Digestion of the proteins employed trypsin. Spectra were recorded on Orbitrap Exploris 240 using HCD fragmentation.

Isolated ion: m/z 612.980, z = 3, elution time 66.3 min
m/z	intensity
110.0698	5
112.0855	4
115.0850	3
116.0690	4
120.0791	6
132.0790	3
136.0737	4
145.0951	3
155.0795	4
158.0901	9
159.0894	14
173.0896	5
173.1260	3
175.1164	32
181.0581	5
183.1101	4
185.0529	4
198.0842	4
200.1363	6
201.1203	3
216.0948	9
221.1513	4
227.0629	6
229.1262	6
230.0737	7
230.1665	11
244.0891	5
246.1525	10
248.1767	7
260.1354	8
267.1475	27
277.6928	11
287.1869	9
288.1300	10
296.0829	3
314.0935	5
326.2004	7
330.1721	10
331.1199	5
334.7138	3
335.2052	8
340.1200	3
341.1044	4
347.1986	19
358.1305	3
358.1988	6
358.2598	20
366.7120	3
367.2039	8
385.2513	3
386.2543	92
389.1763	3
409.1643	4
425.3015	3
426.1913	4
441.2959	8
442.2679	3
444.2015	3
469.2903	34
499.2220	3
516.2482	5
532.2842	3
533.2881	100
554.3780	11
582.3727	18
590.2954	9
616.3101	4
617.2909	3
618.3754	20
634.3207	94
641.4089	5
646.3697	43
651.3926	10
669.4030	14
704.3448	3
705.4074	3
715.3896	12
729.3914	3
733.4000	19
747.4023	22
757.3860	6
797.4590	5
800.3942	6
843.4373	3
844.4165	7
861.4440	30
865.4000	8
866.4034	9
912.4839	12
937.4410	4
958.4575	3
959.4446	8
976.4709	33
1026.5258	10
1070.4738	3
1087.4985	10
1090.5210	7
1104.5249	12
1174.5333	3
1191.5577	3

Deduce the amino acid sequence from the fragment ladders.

In neutral form, the 3+ precursor at m/z 612.980 has a mass of 1835.918 Da.

y ions: C-terminus first, starting mass water plus a proton (19.018):
y1 175.1164: +156.0986 = R
y2 246.1525: +71.0361 = A
y3 347.1986: +101.0461 = T
y5 634.3207: +287.1221 = a mass that would fit M + R, or T + W
y6 747.4023: +113.0816 = L/I
y7 861.4440: +114.0417 = N
y8 976.4709: +115.0269 = D
y9 1104.5249: +128.0540 = Q
y10 1191.5577: +87.0328 = S
Step from the last y ion to MH+: 645.37 = a stretch of undetermined residues

The b series goes from the N-terminus, and its starting value is a proton (1.007):
b1 287.1869: +286.1796 = G with the terminal +229.16
b2 386.2543: +99.0674 = V
b3 533.2881: +147.0338 = M(+15.99)
b4 646.3697: +113.0816 = L/I
b5 733.4000: +87.0303 = S
b ion 1090.5210: +357.1210 = a stretch of undetermined residues

Sequence with mass gaps: [+229.1629]-GVM[+15.9949]LSQDNL[287.1221]TAR. Any L could be I.

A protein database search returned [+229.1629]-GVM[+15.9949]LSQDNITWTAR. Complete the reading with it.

TW weighs 287.127, for the gap of 287.1221.
The peptide's calculated mass is 1835.940 Da.

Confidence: 99%
Peak assignments:
y1	175.12
y2	246.15
y3	347.20
y5	634.32
y6	747.40
y7	861.44
y8	976.47
y9	1104.52
y10	1191.56
b1	287.19
b2	386.25
b3	533.29
b4	646.37
b5	733.40
b8	1090.52
y1-NH3	158.09
y2-NH3	229.13
y3-NH3	330.17
y4-NH3	516.25
y5-H2O	616.31
y5-NH3	617.29
y6-H2O	729.39
y7-H2O	843.44
y7-NH3	844.42
y8-H2O	958.46
y8-NH3	959.44
y9-NH3	1087.50
y10-NH3	1174.53
b3-CH4SO	469.29
b4-CH4SO	582.37
b5-CH4SO	669.40
b5-H2O	715.39
b6-CH4SO	797.46
b7-CH4SO	912.48
b8-CH4SO	1026.53
a2	358.26
a4	618.38
a5	705.41
int(TA-CO)	145.10
int(TA-H2O)	155.08
int(TA)	173.09
int(LS-CO)	173.13
int(LS-H2O)	183.11
int(SQ-H2O)	198.08
int(LS)	201.12
int(SQ)	216.09
int(DN)	230.07
int(QD)	244.09
int(TW-CO)	260.14
int(TW)	288.13
int(SQD)	331.12
int(QDN)	358.13
int(TWT)	389.18
int(LSQD)	444.20
imm. R-NH3	112.09
imm. W	159.09
tag ion	230.17